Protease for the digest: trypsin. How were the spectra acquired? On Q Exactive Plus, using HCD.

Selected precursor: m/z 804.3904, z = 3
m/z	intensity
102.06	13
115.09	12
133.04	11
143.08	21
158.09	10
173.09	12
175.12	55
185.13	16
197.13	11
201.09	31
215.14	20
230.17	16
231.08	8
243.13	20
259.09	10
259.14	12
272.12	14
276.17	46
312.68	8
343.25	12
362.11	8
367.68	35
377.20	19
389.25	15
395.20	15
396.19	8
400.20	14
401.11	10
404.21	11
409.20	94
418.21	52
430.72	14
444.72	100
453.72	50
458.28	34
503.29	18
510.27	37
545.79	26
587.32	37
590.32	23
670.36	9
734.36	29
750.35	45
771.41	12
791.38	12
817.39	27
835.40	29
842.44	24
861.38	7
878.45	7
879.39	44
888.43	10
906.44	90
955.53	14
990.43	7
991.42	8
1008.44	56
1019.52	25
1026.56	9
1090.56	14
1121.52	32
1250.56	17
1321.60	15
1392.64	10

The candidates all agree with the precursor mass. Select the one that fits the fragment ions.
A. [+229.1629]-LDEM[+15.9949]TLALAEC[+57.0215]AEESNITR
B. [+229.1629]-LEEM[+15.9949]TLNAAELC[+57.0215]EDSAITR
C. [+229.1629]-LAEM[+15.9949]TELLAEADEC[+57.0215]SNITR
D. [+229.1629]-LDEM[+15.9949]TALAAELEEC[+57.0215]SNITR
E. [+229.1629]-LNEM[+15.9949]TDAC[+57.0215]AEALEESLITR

Candidate D: [+229.1629]-LDEM[+15.9949]TALAAELEEC[+57.0215]SNITR. Compare the matched b and y ions: 12 for A, 6 for B, 8 for C, 20 for D and 4 for E.

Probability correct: 99%
Labelled peaks: b6 906.44; y8 1008.44; y1 175.12; y2 276.17; y6 750.35; y7 879.39; b3 587.32; b2 458.28; y9 1121.52; AE internal 201.09; b5 835.40; b4 734.36; b5-H2O 817.39; b7 1019.52; b6-CH4SO 842.44; y5 590.32; AA internal 143.08; IT internal 215.14; EL internal 243.13; y4 503.29; y10 1250.56; tag ion 230.17; AL internal 185.13; y11 1321.60; y3 389.25; AAE internal 272.12; b8 1090.56; b7-CH4SO 955.53; imm(E) 102.06; AA-CO internal 115.09; b5-CH4SO 771.41; TA internal 173.09; y2-NH3 259.14; b1 343.25; IT-H2O internal 197.13; imm(C(cam)) 133.04; b6-H2O 888.43; y12 1392.64; y1-NH3 158.09; EE internal 259.09; b8-CH4SO 1026.56; b4-CH4SO 670.36; C[+57.0215]SN internal 362.11; y8-H2O isotope 991.42; y7-H2O 861.38; y8-H2O 990.43; a6 878.45